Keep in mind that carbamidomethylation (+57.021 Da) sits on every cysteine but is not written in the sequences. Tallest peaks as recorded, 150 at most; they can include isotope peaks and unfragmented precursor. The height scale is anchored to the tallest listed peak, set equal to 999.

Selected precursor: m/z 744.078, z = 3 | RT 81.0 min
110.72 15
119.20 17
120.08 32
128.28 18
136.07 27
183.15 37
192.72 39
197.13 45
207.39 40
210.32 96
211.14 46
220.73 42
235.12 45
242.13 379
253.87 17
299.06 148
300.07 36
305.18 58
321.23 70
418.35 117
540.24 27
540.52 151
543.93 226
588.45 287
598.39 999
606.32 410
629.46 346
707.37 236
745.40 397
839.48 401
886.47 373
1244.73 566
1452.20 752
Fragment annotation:
| m/z | ion |
|---|---|
| 305.18 | y3 +TGK |
| 606.32 | y6 +PGF |
| 707.37 | y7 +T |
| 1244.73 | y12 |
| 839.48 | b7 |
| 120.08 | immonium F |
Leading candidate: VMRPLELM[Oxidation]TPLLITPGFTGK [very likely, 90%]
Modified residues: oxidation on M8
Molecular formula: C102H172N24O27S2
Matched intensity: 26%
Bond coverage: 5 of 19
Protein: Peroxisomal biogenesis factor 11 (CHLRE_06g263300v5, A0A2K3DMT5)
Protein's organism: Chlamydomonas reinhardtii
Neutral mass: 2229.212 Da

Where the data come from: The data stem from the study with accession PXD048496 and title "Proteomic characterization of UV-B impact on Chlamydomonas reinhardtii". Origin (species): Chlamydomonas reinhardtii. The sample: material: cells, membrane-enriched pellet; treatment: UV-B; time: 16 h; medium: High Salt Medium. Digestion: trypsin. Instrument | Q Exactive HF.